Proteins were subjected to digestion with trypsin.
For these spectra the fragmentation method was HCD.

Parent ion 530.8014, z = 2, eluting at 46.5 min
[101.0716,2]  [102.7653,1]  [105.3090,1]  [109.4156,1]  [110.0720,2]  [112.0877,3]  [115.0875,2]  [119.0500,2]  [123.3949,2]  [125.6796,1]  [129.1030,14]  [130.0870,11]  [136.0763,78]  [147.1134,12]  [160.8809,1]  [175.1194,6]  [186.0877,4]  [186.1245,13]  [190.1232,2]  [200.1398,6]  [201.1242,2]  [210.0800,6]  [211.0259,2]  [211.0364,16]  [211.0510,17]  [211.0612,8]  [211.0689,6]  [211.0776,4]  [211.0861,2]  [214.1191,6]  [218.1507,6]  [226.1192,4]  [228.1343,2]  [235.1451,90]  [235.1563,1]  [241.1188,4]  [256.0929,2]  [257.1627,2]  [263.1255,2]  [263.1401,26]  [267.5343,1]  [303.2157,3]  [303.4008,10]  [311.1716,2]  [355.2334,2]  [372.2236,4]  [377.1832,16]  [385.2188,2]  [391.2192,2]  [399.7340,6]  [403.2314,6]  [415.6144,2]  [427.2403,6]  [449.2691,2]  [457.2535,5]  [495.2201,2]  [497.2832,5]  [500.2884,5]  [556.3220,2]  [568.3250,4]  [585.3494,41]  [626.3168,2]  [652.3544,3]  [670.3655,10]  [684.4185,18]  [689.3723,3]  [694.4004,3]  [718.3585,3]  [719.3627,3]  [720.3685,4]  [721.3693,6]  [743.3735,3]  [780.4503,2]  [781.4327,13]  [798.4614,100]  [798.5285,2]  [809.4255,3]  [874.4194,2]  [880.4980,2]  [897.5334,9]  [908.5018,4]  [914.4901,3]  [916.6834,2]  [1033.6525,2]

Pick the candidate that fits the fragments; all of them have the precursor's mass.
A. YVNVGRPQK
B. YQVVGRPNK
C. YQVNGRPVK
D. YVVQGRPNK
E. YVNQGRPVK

Chosen: A (YVNVGRPQK).

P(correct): 0.99
Fragment ions:
Q immonium 101.0716
R-NH3 immonium 112.0877
y1-H2O 129.1030
y1-NH3 130.0870
Y immonium 136.0763
y1 147.1134
int(VN-CO) 186.1245
int(VN) 214.1191
int(PQ) 226.1192
a2 235.1451
y2-H2O 257.1627
b2 263.1401
y3 372.2236
b3 377.1832
y7-NH3++ 391.2192
y7++ 399.7340
int(NVGR) 427.2403
y8++ 449.2691
y5-NH3 568.3250
y5 585.3494
y6 684.4185
b6 689.3723
y7-NH3 781.4327
y7 798.4614
y8-NH3 880.4980
y8 897.5334
b8 914.4901